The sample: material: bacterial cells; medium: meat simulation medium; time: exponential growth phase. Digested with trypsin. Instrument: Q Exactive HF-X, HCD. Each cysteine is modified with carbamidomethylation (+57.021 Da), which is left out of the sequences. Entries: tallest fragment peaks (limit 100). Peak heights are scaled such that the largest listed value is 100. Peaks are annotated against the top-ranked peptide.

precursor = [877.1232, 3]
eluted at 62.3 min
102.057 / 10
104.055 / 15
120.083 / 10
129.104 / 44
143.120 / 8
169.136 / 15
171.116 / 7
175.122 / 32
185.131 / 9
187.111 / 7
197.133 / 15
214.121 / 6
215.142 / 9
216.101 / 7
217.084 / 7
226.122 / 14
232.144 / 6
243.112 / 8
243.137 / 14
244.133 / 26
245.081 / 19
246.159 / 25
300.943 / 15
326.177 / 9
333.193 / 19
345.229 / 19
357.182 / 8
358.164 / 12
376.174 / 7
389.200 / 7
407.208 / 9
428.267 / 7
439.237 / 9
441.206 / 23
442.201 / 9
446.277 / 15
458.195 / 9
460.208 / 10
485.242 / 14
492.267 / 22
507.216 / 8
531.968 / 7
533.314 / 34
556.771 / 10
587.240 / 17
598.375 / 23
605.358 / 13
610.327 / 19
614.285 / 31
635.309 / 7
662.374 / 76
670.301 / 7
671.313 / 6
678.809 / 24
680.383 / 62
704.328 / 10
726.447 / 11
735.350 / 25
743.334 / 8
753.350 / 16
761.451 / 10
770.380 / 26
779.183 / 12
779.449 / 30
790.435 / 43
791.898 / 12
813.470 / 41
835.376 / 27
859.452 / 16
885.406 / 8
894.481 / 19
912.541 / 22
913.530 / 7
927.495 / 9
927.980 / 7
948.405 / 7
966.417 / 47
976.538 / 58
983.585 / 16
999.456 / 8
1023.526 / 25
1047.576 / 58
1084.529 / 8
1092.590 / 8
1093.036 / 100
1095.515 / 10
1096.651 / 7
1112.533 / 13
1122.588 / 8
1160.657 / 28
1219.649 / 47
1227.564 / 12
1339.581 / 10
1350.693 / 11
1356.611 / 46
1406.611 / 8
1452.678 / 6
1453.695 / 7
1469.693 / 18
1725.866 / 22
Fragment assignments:
175.12  y1+ +R
246.16  y2+ +A
345.23  y3+ +V
492.27  y4+ +M[+15.9949]
605.36  y5+ +L
662.37  y6+ +G
790.44  y7+ +Q
439.24  y8++ +S
976.54  y9+ +V
1047.58  y10+ +A
1160.66  y11+ +L
243.14  b2+ +IE
357.18  b3+ +N
485.24  b4+ +Q
614.29  b5+ +E
671.31  b6+ +G
770.38  b7+ +V
885.41  b8+ +D
999.46  b9+ +N
1112.53  b10+ +I
1227.56  b11+ +D
1356.61  b12+ +E
1469.69  b13+ +I
428.27  y4-CH4SO+
598.38  y6-CH4SO+
813.47  y8-CH4SO+
859.45  y8-H2O+
912.54  y9-CH4SO+
753.35  b7-NH3+
1095.52  b10-NH3+
1339.58  b12-NH3+
1452.68  b13-NH3+
215.14  a2+
358.16  internal-IDE
458.20  internal-DNID
102.06  E immonium
104.06  M immonium
Likeliest peptide: IENQEGVDNIDEILAVSQGLM[+15.9949]VAR
Match probability: 99%
Mods: oxidation on M21 | Mass error: +15.7 ppm | Intensity explained: 43% | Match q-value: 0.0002 | Protein: Pyruvate kinase (pyk, A0A1D2LXA8) | Position in protein: 222-245 | Taxon: Brochothrix thermosphacta